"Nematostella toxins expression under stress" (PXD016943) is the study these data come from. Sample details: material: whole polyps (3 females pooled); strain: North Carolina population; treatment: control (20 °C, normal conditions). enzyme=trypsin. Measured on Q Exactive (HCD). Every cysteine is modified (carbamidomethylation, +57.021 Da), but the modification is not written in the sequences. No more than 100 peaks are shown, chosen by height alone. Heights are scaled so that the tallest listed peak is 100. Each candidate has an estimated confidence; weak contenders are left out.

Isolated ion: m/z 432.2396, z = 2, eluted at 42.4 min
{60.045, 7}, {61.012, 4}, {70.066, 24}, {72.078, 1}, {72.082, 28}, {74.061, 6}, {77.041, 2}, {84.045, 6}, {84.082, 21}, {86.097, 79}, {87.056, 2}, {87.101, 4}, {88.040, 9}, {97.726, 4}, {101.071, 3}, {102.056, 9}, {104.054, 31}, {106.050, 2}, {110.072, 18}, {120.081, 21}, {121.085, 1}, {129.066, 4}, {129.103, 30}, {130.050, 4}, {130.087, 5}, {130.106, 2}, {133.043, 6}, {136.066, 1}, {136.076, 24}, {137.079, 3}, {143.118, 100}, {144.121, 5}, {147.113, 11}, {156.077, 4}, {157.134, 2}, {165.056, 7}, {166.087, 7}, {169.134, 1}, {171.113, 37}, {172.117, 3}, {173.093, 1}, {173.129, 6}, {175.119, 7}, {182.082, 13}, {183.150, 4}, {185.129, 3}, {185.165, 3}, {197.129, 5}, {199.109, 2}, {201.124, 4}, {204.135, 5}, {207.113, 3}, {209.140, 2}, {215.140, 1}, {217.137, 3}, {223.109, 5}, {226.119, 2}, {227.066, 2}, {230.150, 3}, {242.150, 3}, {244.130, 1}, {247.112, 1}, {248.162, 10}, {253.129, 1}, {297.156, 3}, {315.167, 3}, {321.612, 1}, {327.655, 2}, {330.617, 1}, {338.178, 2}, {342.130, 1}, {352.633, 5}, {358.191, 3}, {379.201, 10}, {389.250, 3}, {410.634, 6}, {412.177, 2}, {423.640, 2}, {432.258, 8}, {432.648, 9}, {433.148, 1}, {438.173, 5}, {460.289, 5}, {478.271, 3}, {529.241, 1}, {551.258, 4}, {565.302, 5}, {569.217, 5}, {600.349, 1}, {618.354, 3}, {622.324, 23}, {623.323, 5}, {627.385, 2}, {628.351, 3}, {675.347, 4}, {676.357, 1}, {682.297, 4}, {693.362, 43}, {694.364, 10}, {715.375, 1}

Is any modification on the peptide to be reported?
No modification to report.

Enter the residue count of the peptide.
It contains 9 residues.

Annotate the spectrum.
147.113 y1+ +K; 248.162 y2+ +T; 379.201 y3+ +M; 478.271 y4+ +V; 565.302 y5+ +S; 622.324 y6+ +G; 693.362 y7+ +A; 171.113 b2+ +GL; 242.150 b3+ +A; 129.103 y1-H2O+; 130.087 y1-NH3+; 230.150 y2-H2O+; 675.347 y7-H2O+; 338.178 y7-H2O++; 143.118 a2+; 101.071 int(AG-CO); 129.066 int(AG); 157.134 int(LA-CO); 185.129 int(LA); 226.119 int(GSV-H2O); 244.130 int(GSV); 315.167 int(AGSV); 60.045 imm(S); 72.082 imm(V); 74.061 imm(T); 84.082 imm(K-NH3); 86.097 imm(L/I); 104.054 imm(M); 87.101 imm(L/I) isotope; 130.106 y1-H2O+ isotope; 144.121 a2+ isotope; 172.117 b2+ isotope; 623.323 y6+ isotope; 676.357 y7-H2O+ isotope; 694.364 y7+ isotope

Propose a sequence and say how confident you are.
GLAGSVMTK
ID confidence: 99%

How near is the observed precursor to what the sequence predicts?
Computed m/z 432.2364, giving +7.4 ppm error.